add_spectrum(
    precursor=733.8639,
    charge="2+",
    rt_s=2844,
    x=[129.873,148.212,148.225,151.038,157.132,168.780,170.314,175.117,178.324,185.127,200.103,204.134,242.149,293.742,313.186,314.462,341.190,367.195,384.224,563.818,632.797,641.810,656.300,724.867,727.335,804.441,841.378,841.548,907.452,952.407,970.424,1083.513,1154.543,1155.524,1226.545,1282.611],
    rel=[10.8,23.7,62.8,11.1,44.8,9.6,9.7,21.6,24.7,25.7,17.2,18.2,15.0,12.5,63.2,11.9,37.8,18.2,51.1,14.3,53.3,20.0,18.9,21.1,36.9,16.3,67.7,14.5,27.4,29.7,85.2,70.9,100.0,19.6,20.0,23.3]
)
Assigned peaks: 204.134 (y2), 341.190 (y3), 656.300 (y6), 727.335 (y7), 841.378 (y8), 970.424 (y9), 1083.513 (y10), 1154.543 (y11), 1282.611 (y12), 641.810 (y12^2), 185.127 (b2), 313.186 (b3), 384.224 (b4), 952.407 (y9-H2O), 632.797 (y12-H2O^2), 367.195 (b4-NH3), 157.132 (a2), 200.103 (int QA), 242.149 (int LQ)
Sequence: ALQALENAAEDHGK (99%)
Theoretical neutral mass: 1465.7161 Da; Error: -2.0 ppm; Share of listed intensity explained: 71%; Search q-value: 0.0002; Observed mass: 1465.713 Da; Cleavage: one end was not made by the enzyme

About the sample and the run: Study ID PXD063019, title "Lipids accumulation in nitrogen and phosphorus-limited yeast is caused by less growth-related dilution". The study covers Yarrowia lipolytica and Rhodotorula toruloides. Sample details: strain: IFO0880; material: cells; method: label-free data-dependent acquisition, Orbitrap Fusion Lumos. The peptides result from digestion with trypsin. Acquired with HCD fragmentation.